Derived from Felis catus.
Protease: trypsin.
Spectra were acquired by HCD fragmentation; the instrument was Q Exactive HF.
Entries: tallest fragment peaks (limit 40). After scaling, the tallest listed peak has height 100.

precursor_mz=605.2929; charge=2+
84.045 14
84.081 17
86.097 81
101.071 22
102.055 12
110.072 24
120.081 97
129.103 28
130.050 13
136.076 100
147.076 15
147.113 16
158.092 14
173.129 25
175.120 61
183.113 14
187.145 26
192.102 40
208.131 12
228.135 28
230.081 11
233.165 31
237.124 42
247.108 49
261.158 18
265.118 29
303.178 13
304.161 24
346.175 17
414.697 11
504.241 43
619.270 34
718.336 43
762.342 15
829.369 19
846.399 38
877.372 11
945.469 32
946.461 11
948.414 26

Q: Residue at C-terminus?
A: R (arginine).

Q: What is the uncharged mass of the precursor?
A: The value is 1208.571 Da, the product of (m/z − 1.00728) and 2.

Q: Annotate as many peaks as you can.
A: y1 = 175.12; y2 = 304.16; y4 = 504.24; y5 = 619.27; y6 = 718.34; y7 = 846.40; y8 = 945.47; b2 = 265.12; y1-NH3 = 158.09; y7-NH3 = 829.37; y7-H2O++ = 414.70; b2-H2O = 247.11; b3-H2O = 346.18; a2 = 237.12; int. VQ = 228.14; immonium E-H2O = 84.05; immonium Q = 101.07; immonium E = 102.06; immonium Y = 136.08

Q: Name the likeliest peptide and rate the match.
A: YTVQVDAEER
Probability correct: 0.99